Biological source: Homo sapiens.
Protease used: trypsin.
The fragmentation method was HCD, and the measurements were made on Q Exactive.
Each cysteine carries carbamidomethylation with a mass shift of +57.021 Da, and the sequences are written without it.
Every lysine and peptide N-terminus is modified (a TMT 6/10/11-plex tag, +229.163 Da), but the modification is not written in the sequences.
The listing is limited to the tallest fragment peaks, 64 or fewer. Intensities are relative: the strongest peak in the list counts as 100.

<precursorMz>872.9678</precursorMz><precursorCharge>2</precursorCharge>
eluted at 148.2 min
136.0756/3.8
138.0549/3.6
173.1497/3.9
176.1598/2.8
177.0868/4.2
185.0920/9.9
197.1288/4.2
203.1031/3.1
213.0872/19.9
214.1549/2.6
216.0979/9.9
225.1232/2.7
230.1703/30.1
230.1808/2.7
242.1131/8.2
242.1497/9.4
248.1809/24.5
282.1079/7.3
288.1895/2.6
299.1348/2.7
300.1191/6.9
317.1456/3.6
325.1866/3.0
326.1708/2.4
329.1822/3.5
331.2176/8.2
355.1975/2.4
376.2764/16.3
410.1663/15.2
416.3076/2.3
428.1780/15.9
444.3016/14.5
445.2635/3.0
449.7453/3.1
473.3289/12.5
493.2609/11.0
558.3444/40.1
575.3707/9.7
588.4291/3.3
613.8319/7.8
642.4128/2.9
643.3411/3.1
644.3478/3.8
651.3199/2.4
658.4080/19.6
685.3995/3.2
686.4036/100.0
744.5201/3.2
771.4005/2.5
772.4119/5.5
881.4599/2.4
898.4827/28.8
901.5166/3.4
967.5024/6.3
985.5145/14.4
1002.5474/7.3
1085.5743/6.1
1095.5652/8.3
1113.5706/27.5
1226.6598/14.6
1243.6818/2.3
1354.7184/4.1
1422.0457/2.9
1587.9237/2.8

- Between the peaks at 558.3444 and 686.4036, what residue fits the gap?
  The gap comes to 128.0592. The residue that fits is glutamine (Q), residue mass 128.0586.

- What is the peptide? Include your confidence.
  1. TLNQPDSQLQLTTG, probability 99%

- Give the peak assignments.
  177.0868 -> y2, 185.0920 -> int(PD-CO), 203.1031 -> int(TT), 213.0872 -> int(PD), 214.1549 -> int(QL-CO), 216.0979 -> int(SQ), 230.1703 -> cleaved tag, 242.1497 -> int(QL), 282.1079 -> int(PDS-H2O), 300.1191 -> int(PDS), 329.1822 -> int(SQL), 331.2176 -> b1, 416.3076 -> a2, 428.1780 -> int(QPDS), 444.3016 -> b2, 558.3444 -> b3, 658.4080 -> a4, 686.4036 -> b4, 881.4599 -> b6-NH3, 898.4827 -> b6, 967.5024 -> b7-H2O, 985.5145 -> b7, 1085.5743 -> a8, 1095.5652 -> b8-H2O, 1113.5706 -> b8, 1226.6598 -> b9, 1354.7184 -> b10

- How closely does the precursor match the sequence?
  m/z (calc) = 872.9676; error = +0.3 ppm.

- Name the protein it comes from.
  Alpha-1-antitrypsin (SERPINA1, P01009), residues 126 to 139.

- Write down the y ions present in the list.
  y2.